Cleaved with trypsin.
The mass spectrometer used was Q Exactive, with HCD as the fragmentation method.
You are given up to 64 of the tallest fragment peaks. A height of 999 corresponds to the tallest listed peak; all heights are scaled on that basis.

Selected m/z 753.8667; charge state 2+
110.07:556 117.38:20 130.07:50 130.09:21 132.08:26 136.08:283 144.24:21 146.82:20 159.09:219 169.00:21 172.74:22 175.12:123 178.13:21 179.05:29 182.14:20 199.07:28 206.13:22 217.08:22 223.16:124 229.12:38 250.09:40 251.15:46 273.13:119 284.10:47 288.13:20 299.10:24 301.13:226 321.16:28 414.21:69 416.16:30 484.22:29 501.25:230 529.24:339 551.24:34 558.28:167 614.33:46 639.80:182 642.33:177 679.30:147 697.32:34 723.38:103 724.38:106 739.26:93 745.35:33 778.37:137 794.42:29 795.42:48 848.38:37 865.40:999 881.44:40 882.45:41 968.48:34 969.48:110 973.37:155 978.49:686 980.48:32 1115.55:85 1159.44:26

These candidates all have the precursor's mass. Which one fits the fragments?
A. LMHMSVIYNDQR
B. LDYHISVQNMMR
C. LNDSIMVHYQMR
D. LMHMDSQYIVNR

It is B, LDYHISVQNMMR. Matched b and y ions per candidate: 2 for A, 13 for B, 2 for C and 2 for D.

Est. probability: 99%
Labelled peaks: 175.12 -> y1; 551.24 -> y4; 679.30 -> y5; 778.37 -> y6; 865.40 -> y7; 978.49 -> y8; 1115.55 -> y9; 558.28 -> y9^2+; 639.80 -> y10^2+; 697.32 -> y11^2+; 229.12 -> b2; 529.24 -> b4; 642.33 -> b5; 848.38 -> y7-NH3; 501.25 -> a4; 614.33 -> a5; 745.35 -> precursor-NH3^2+; 223.16 -> int HI-CO; 251.15 -> int HI; 273.13 -> int YH-CO; 301.13 -> int YH; 414.21 -> int YHI; 416.16 -> int DYH; 110.07 -> imm H; 136.08 -> imm Y